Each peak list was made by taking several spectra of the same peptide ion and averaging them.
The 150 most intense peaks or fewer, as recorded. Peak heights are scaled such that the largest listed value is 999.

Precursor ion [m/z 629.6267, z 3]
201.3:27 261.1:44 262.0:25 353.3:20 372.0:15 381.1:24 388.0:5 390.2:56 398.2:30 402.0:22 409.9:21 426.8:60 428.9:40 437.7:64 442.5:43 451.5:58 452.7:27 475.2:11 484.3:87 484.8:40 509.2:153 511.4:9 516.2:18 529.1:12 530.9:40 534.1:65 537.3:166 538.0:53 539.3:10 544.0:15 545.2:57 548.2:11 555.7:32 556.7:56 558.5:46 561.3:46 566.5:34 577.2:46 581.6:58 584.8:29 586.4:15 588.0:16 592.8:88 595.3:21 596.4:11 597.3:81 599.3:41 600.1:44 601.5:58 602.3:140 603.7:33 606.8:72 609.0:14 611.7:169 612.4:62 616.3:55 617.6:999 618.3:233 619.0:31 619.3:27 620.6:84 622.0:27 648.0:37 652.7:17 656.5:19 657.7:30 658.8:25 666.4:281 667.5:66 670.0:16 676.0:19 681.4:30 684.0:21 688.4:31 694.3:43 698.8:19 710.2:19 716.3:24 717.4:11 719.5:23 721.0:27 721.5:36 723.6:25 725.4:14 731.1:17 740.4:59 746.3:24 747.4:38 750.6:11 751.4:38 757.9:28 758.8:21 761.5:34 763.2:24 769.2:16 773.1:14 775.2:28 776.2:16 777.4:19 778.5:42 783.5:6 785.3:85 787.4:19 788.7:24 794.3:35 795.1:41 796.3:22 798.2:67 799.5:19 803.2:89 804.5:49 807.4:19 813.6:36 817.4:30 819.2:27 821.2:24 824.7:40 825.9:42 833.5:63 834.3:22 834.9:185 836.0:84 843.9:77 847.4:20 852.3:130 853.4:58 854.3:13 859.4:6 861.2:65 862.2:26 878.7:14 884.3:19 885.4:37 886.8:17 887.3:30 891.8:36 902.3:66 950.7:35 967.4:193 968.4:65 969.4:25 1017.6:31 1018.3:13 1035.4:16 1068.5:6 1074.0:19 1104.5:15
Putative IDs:
- VTIDFTGSVDGEEFEGGK [almost certain]
Theoretical neutral mass: 1885.8582 Da | Bond coverage: 6 of 17 | Stretches of unproven order: V1-V9, G11-E12, G16-K18
Fragment annotation:
y3	261.1
y4	390.2
y9(2+)	484.3
b10-H2O(2+)	509.2
y5	537.3
b12-H2O(2+)	602.3
b12(2+)	611.7
y6	666.4
y6 M+1	667.5
y16-H2O(2+)	834.9
y8	852.3
y8 M+1	853.4
y9	967.4
y9 M+1	968.4

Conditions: Species: Escherichia coli. Fragmentation was carried out by CID. Fragment masses are of low resolution, good to about 0.5 m/z.